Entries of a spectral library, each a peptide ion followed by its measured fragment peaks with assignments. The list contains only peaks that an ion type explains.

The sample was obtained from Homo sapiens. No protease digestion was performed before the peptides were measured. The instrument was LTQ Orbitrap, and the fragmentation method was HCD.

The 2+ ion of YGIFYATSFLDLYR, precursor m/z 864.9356
<peaks>
120.080 [69] "immonium F"
136.075 [54] "immonium Y"
175.118 [17] "y(1)"
221.091 [36] "b(2)"
233.164 [10] "int(IF-CO)"
261.159 [9] "int(IF)"
283.143 [23] "int(FY-CO)"
311.138 [13] "int(FY)"
318.179 [12] "int(GIF)"
321.154 [15] "y(2)-NH3"
334.174 [38] "b(3)"
451.265 [52] "y(3)"
679.374 [9] "y(5)"
826.443 [11] "y(6)"
913.473 [46] "y(7)"
1014.524 [71] "y(8)"
1067.548 [11] "y(9)-H2O"
1085.559 [100] "y(9)"
1230.608 [14] "y(10)-H2O"
1248.620 [93] "y(10)"
1395.694 [42] "y(11)"
1396.691 [55] "y(11)+i"
</peaks>
Probability correct: 0.99